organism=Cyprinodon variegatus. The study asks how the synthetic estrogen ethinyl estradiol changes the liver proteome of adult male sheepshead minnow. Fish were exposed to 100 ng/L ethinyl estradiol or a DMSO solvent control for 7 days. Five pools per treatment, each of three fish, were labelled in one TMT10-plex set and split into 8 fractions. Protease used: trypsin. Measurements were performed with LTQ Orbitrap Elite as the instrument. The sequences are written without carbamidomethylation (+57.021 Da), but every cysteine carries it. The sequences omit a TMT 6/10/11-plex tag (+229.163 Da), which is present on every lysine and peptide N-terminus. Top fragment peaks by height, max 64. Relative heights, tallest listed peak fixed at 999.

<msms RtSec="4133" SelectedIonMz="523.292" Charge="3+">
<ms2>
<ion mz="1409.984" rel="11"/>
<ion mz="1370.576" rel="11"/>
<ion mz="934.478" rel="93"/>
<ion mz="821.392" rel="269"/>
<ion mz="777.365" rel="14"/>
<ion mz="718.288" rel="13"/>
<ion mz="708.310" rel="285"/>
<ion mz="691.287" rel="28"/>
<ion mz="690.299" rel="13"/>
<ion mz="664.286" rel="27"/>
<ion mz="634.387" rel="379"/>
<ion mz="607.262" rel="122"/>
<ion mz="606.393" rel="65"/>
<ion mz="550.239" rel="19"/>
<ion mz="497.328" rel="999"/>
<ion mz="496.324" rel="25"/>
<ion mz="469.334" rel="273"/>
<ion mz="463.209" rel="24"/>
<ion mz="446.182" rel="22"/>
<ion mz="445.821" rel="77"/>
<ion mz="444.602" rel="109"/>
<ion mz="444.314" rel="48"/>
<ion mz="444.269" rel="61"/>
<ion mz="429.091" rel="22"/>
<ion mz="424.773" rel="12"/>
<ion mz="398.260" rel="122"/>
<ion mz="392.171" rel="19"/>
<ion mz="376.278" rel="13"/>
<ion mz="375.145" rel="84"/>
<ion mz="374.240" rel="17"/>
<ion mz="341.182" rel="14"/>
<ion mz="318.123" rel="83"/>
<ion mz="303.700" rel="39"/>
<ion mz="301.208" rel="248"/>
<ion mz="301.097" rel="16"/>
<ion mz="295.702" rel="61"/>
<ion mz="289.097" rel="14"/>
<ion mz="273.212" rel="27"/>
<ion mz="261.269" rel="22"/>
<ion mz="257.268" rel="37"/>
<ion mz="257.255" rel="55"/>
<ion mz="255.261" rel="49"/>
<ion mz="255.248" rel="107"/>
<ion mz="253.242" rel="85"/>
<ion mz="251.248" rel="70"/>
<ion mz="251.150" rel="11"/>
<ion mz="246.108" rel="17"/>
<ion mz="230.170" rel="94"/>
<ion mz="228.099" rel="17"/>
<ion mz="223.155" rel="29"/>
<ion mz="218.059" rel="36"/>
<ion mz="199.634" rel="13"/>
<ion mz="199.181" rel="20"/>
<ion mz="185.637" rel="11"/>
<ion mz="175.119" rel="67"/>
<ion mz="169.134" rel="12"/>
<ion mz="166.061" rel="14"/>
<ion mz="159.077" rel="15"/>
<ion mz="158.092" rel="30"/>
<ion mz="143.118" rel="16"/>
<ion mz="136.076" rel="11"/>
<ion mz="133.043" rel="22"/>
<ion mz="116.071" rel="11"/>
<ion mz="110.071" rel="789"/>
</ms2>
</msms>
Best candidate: APVHIITGSAGCR, 99%
Modified residues: only the fixed ones
Molecular formula: C64[13C]4H115N20[15N]O19S
Calculated monoisotopic mass: 1566.8503 Da
Share of listed intensity explained: 80%
Bonds covered: 11 of 12
Measured neutral mass: 1566.854 Da
Stretches of unproven order: G11-C12
Annotation: 497.328 b3+; 110.071 Imm-H; 634.387 b4+; 708.310 y7+; 469.334 a3+; 821.392 y8+; 301.208 b1+; 398.260 b2+; 607.262 y6+; 230.170 cleaved tag; 934.478 y9+; 375.145 y3-NH3+; 318.123 y2-NH3+; 175.119 y1+; 606.393 a4+; 218.059 int. GC; 158.092 y1-NH3+; 223.155 int. HI-CO; 691.287 y7-NH3+; 273.212 a1+; 463.209 y4+; 133.043 Imm-C(cam); 446.182 y4-NH3+; 392.171 y3+; 550.239 y5+; 246.108 int. TGS; 374.240 b5++; 228.099 int. TGS-H2O; 159.077 int. TG; 289.097 int. AGC; 690.299 y7-H2O+; 251.150 int. HI